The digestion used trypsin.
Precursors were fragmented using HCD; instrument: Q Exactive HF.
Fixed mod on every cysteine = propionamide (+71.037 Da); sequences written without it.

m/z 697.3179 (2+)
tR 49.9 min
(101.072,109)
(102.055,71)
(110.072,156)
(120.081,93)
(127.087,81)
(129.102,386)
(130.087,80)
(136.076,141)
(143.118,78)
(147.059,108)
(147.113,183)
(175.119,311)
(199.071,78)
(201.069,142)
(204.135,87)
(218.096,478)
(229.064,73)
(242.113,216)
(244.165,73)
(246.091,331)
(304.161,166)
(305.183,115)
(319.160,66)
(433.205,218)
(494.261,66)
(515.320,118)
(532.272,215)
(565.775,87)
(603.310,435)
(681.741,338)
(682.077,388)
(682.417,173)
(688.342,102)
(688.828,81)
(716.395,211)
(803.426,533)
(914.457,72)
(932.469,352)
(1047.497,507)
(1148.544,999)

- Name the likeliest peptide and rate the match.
  ACTDESLAVEER (0.99)

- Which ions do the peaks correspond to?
  102.055 immonium E; 175.119 y1; 218.096 a2; 246.091 b2; 304.161 y2; 433.205 y3; 532.272 y4; 565.775 y10-H2O 2+; 603.310 y5; 716.395 y6; 803.426 y7; 914.457 y8-H2O; 932.469 y8; 1047.497 y9; 1148.544 y10

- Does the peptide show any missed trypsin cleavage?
  Zero missed sites.

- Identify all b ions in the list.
  b2.